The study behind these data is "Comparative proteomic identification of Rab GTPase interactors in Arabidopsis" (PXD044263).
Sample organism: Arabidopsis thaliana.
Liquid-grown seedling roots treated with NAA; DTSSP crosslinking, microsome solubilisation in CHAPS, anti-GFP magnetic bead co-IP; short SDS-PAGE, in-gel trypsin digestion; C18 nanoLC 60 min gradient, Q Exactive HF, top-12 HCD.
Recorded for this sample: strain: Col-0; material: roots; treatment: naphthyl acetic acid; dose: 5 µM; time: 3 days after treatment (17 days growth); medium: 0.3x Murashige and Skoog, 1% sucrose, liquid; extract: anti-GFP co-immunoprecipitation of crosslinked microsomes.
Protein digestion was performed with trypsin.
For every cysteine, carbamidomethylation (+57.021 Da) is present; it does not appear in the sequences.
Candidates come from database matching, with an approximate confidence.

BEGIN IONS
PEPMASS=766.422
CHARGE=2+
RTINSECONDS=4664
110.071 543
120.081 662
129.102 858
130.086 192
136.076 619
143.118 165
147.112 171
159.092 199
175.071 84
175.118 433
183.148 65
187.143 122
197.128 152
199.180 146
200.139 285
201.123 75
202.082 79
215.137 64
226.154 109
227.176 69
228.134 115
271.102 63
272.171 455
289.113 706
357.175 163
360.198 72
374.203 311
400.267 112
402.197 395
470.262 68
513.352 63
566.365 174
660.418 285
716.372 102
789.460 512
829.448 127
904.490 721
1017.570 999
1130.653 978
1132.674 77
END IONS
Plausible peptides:
  SSNILLDEFLKPR	probable
Modified residues: none | Elemental formula: C69H114N18O21 | Calculated mass: 1530.8406 Da | Matched intensity: 65% | Bonds covered: 11 of 12 | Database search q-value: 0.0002 | Precursor neutral mass: 1530.829 Da | Residues the ladder does not order: none
Ions assigned:
- immonium F, 120.08
- b2, 175.07
- y1, 175.12
- int(IL-CO), 199.18
- int(NI-CO), 200.14
- int(SN), 202.08
- int(KP), 226.15
- int(IL), 227.18
- int(NI), 228.13
- b3-H2O, 271.10
- y2, 272.17
- b3, 289.11
- a4, 374.20
- y3, 400.27
- b4, 402.20
- y4, 513.35
- y5, 660.42
- y6, 789.46
- y7, 904.49
- y8, 1017.57
- y9, 1130.65